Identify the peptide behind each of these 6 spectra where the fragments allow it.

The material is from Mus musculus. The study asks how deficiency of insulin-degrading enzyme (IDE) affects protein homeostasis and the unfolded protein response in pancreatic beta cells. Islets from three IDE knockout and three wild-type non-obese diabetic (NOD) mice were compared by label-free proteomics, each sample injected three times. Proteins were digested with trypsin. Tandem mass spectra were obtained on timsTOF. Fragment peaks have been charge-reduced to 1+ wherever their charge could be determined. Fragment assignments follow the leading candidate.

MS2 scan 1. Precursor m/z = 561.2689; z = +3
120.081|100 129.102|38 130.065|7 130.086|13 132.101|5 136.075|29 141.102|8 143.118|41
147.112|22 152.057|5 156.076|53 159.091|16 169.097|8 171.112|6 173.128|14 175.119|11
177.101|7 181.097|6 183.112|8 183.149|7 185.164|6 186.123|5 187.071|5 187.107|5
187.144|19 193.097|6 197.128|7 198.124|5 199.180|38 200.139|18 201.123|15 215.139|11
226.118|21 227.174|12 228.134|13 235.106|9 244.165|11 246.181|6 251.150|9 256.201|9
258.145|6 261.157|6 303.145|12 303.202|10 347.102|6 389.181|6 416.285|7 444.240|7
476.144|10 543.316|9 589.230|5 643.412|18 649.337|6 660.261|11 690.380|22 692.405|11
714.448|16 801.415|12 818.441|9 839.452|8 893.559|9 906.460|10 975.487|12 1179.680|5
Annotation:
147.112 → y1 +K
244.165 → y2 +P
187.107 → y3^2+ +E
389.181 → y7^2+
201.123 → b2 +SL
129.102 → y1-H2O
130.086 → y1-NH3
183.112 → b2-H2O
173.128 → a2
Top hit: SLTVEC[Carbamidomethyl]SKTSESEPK
Confidence in the match: weak, 55%
Alternative assignments: anything else, weak, 45%
Measured neutral mass: 1680.785 Da

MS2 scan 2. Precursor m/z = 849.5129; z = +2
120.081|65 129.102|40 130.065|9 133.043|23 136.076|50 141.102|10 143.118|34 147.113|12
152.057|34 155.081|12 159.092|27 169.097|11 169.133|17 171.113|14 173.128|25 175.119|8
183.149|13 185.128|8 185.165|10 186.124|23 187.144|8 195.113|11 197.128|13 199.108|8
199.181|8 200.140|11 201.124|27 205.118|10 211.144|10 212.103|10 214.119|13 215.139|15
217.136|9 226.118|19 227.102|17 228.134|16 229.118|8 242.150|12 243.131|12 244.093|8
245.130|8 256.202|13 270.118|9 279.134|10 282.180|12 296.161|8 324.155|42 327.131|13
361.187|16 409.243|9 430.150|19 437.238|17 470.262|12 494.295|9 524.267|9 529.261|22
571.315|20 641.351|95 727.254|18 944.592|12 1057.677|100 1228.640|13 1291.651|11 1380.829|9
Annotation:
205.118 → y2 +SV
641.351 → y6
944.592 → b9
1057.677 → b10 +L
1380.829 → b13 +PPE
Top hit: KPPVLQPLALPPELSV
Confidence in the match: moderate, 65%
Alternative assignments: anything else, very weak, 35%
Measured neutral mass: 1697.011 Da

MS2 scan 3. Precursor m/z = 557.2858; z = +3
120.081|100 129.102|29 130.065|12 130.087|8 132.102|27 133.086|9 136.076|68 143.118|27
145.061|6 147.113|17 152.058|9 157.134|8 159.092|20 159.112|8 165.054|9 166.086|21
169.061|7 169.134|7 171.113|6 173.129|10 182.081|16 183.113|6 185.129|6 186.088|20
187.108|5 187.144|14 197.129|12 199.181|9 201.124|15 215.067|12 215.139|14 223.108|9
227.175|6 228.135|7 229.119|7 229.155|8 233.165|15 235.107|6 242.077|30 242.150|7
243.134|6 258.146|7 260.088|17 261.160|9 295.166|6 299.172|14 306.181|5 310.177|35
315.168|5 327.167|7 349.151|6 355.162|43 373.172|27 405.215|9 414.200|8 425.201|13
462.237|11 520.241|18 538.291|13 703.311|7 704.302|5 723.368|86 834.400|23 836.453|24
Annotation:
147.113 → y1 +K
310.177 → y2 +Y
425.201 → y3 +D
538.291 → y4 +L
723.368 → y6 +GQ
836.453 → y7 +I
260.088 → b2 +[Carbamidomethyl]-DS
373.172 → b3 +I
520.241 → b4 +F
834.400 → b7 +SNL
129.102 → y1-H2O
130.087 → y1-NH3
242.077 → b2-H2O
355.162 → b3-H2O
703.311 → b6-H2O
145.061 → a1
143.118 → internal IG-CO
171.113 → internal IG
173.129 → internal SI-CO
183.113 → internal SI-H2O
186.088 → internal GQ
199.181 → internal LI-CO
201.124 → internal SI
227.175 → internal LI
228.135 → internal NL
229.119 → internal LD
233.165 → internal IF-CO
235.107 → internal FS
242.150 → internal QL
261.160 → internal IF
299.172 → internal IGQ
315.168 → internal SNL
349.151 → internal FSN
414.200 → internal GQLD
462.237 → internal IFSN
120.081 → immonium F
136.076 → immonium Y
Top hit: [Carbamidomethyl]-DSIFSNLIGQLDYK
Confidence in the match: moderate, 70%
Alternative assignments: anything else, very weak, 30%
Measured neutral mass: 1668.836 Da

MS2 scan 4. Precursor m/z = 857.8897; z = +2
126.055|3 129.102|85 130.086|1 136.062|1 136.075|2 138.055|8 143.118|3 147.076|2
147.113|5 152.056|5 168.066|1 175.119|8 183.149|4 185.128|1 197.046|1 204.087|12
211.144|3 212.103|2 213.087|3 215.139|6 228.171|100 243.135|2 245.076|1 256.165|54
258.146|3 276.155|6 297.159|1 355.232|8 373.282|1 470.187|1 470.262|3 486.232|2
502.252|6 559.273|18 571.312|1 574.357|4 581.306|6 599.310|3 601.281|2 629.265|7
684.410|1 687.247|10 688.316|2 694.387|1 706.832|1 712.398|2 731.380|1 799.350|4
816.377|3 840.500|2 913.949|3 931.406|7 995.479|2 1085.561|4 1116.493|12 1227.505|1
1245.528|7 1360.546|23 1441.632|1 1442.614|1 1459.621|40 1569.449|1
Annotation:
147.113 → y1 +K
276.155 → y2 +E
502.252 → y4 +PE
559.273 → y5 +G
688.316 → y6 +E
816.377 → y7 +Q
931.406 → y8 +D
1116.493 → y10 +GQ
1245.528 → y11 +E
1360.546 → y12 +D
1459.621 → y13 +V
256.165 → b2 +[Carbamidomethyl]-VV
355.232 → b3 +V
470.262 → b4 +D
599.310 → b5 +E
130.086 → y1-NH3
258.146 → y2-H2O
799.350 → y7-NH3
1227.505 → y11-H2O
1441.632 → y13-H2O
1442.614 → y13-NH3
129.102 → a1
228.171 → a2
571.312 → a5
245.076 → internal DE
Top hit: [Carbamidomethyl]-VVVDEGQDQEGPEEK
Confidence in the match: weak, 60%
Alternative assignments: anything else, weak, 40%
Measured neutral mass: 1713.765 Da

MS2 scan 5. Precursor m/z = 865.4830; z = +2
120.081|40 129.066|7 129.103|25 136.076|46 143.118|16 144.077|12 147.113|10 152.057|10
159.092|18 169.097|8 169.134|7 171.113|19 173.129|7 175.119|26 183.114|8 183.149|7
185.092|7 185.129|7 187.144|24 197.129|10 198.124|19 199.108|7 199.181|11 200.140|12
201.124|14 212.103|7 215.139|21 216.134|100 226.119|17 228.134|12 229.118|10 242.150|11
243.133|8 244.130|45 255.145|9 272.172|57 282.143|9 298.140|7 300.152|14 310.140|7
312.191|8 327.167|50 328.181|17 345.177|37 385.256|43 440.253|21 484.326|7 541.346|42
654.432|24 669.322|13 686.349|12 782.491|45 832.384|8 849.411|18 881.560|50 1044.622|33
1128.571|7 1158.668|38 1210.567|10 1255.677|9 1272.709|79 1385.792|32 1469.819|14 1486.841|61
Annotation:
175.119 → y1 +R
272.172 → y2 +P
385.256 → y3 +L
484.326 → y4 +V
541.346 → y5 +G
654.432 → y6 +L
782.491 → y7 +Q
881.560 → y8 +V
1044.622 → y9 +Y
1158.668 → y10 +N
1272.709 → y11 +N
1385.792 → y12 +L
1486.841 → y13 +T
244.130 → b2 +[Carbamidomethyl]-SV
345.177 → b3 +T
686.349 → b6 +LNN
849.411 → b7 +Y
255.145 → y2-NH3
1255.677 → y11-NH3
1469.819 → y13-NH3
226.119 → b2-H2O
327.167 → b3-H2O
440.253 → b4-H2O
669.322 → b6-NH3
832.384 → b7-NH3
216.134 → a2
143.118 → internal LG-CO
171.113 → internal LG
173.129 → internal VT-CO
183.114 → internal VT-H2O
187.144 → internal TL-CO
197.129 → internal TL-H2O
200.140 → internal LN-CO
201.124 → internal VT
215.139 → internal TL
228.134 → internal LN
242.150 → internal QL
136.076 → immonium Y
Top hit: [Carbamidomethyl]-SVTLNNYVQLGVLPR
Confidence in the match: moderate, 65%
Alternative assignments: anything else, very weak, 35%
Measured neutral mass: 1728.951 Da

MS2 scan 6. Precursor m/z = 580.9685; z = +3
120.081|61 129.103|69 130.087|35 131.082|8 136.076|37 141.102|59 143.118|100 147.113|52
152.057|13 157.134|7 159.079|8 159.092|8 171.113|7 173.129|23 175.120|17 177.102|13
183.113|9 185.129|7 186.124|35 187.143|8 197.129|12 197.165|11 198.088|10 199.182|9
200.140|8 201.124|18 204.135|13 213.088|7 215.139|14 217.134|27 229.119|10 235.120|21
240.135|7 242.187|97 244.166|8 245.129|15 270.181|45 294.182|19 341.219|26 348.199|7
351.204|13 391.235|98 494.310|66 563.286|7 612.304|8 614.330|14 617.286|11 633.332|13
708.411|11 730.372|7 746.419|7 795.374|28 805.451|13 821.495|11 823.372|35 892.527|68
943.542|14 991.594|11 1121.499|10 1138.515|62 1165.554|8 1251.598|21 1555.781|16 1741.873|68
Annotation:
147.113 → y1 +K
294.182 → y2 +F
391.235 → y3 +P
805.451 → y7
1555.781 → y14
186.124 → b1 +[Carbamidomethyl]-K
823.372 → b7
1138.515 → b10 +LSD
1251.598 → b11 +I
129.103 → y1-H2O
130.087 → y1-NH3
240.135 → b2-NH3
795.374 → a7
120.081 → immonium F
Top hit: [Carbamidomethyl]-KAQDEGHLSDIVPFK
Confidence in the match: moderate, 70%
Alternative assignments: K[Carbamidomethyl]AQDEGHLSDIVPFK, very weak, 15%; anything else, very weak, 15%
Too few site-determining ions to place the modification firmly.
Protein's organism: Mus musculus
Measured neutral mass: 1739.884 Da